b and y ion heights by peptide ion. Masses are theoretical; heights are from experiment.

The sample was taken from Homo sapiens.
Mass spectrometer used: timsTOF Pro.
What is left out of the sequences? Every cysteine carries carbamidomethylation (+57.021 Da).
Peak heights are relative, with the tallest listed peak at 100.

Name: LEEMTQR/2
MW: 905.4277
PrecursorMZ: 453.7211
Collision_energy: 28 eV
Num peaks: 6
303.178 55 y2+
404.225 42 y3+
535.266 50 y4+
604.265 62 b5+
664.308 100 y5+
793.351 54 y6+

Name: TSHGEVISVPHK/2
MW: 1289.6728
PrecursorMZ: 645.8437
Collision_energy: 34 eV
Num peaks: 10
326.146 100 b3+
381.224 81 y3+
512.210 82 b5+
567.325 99 y5+
611.278 68 b6+
680.409 65 y6+
724.362 69 b7+
811.394 90 b8+
910.463 48 b9+
965.541 72 y9+

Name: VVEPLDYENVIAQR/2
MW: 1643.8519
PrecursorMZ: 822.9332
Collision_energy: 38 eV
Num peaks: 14
303.178 100 y2+
328.187 37 b3+
374.215 55 y3+
487.299 77 y4+
586.367 67 y5+
653.350 63 b6+
700.410 55 y6+
816.414 75 b7+
829.453 72 y7+
992.516 51 y8+
1107.543 19 y9+
1220.627 98 y10+
1317.680 25 y11+
1446.722 29 y12+

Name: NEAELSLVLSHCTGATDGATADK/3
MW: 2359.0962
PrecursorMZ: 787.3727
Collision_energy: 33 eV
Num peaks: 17
315.130 48 b3+
444.173 58 b4+
557.257 58 b5+
562.283 56 y6+
644.289 50 b6+
696.296 53 y14++
752.838 60 y15++
757.373 71 b7+
802.373 44 y16++
849.395 36 y9+
902.431 84 y18++
906.416 47 y10+
958.973 58 y19++
1007.464 25 y11+
1023.494 100 y20++
1049.989 32 b21++
1059.013 70 y21++

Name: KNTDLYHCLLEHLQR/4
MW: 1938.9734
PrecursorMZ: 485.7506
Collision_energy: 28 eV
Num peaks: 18
303.178 41 y2+
416.262 28 y3+
436.717 59 b7++
459.220 35 b4+
516.732 34 b8++
534.785 47 y8++
553.320 36 y4+
572.304 25 b5+
603.314 39 y9++
682.363 100 y5+
684.846 47 y10++
694.337 34 b11++
741.388 36 y11++
795.447 26 y6+
798.901 33 y12++
849.425 45 y13++
908.531 32 y7+
1068.562 10 y8+

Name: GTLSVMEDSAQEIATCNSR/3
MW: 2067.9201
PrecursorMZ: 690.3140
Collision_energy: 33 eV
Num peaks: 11
536.225 61 y4+
539.751 36 y9++
637.272 57 y5+
708.309 41 y6+
821.393 38 y7+
833.371 39 b8+
950.436 25 y8+
991.440 32 b10+
1078.495 100 y9+
1119.499 20 b11+
1480.633 66 y13+

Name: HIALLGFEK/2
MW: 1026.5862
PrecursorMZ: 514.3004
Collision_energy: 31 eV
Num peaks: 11
423.224 68 y3+
435.271 66 b4+
480.245 48 y4+
548.355 65 b5+
593.329 52 y5+
605.377 51 b6+
706.413 100 y6+
752.445 7 b7+
777.451 6 y7+
881.488 72 b8+
890.535 13 y8+

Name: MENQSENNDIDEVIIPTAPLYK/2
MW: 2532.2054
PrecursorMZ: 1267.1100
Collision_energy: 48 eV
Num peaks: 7
520.313 74 y4+
789.451 86 y7+
902.535 100 y8+
947.352 12 b8+
1015.619 76 y9+
1290.490 48 b11+
1518.601 71 b13+

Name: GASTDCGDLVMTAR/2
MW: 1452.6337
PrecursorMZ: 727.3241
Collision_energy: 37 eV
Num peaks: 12
432.173 90 b5+
478.244 80 y4+
577.313 59 y5+
592.203 52 b6+
690.397 100 y6+
764.252 74 b8+
805.424 56 y7+
862.445 38 y8+
877.336 41 b9+
976.404 51 b10+
1022.476 46 y9+
1137.503 7 y10+

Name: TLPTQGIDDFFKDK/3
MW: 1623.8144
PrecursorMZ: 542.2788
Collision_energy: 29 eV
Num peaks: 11
537.303 71 y4+
542.769 48 y9++
606.798 49 y10++
657.322 41 y11++
684.372 39 y5+
705.849 100 y12++
762.391 34 y13++
799.398 18 y6+
914.425 54 y7+
1084.531 20 y9+
1313.637 22 y11+